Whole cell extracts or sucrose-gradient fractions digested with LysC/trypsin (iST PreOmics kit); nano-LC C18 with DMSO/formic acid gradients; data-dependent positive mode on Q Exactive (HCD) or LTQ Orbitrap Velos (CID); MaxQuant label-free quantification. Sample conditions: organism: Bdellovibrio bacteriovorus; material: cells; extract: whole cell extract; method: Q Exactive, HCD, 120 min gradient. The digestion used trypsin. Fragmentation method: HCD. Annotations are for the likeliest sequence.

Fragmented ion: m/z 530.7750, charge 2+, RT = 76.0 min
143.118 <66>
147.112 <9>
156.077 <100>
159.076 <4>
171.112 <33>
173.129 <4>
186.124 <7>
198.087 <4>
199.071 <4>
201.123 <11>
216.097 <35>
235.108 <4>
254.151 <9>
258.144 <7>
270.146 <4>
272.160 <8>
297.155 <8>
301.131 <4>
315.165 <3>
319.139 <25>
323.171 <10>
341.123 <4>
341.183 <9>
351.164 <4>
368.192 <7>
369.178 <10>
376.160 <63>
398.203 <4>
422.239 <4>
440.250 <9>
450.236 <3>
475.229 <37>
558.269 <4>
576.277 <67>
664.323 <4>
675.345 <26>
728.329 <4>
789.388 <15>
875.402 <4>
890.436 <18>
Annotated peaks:
m/z 156.077: y1
m/z 319.139: y2
m/z 376.160: y3
m/z 475.229: y4
m/z 576.277: y5
m/z 675.345: y6
m/z 789.388: y7
m/z 890.436: y8
m/z 171.112: b2
m/z 272.160: b3
m/z 301.131: y2-H2O
m/z 558.269: y5-H2O
m/z 254.151: b3-H2O
m/z 368.192: b4-H2O
m/z 369.178: b4-NH3
m/z 143.118: a2
m/z 173.129: internal VT-CO
m/z 198.087: internal TN-H2O
m/z 201.123: internal VT
m/z 216.097: internal TN
m/z 258.144: internal TVG
m/z 297.155: internal TNV-H2O
m/z 315.165: internal TNV
Proposed peptides:
- GLTNVTVGYH | 0.99
Mods: none; Molecular formula: C47H73N13O15; Theoretical neutral mass: 1059.5349 Da; Precursor error: +0.5 ppm; Bond coverage: 8 of 9; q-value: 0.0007; Precursor neutral mass: 1059.535 Da; Residues whose order the peaks leave open: G1-L2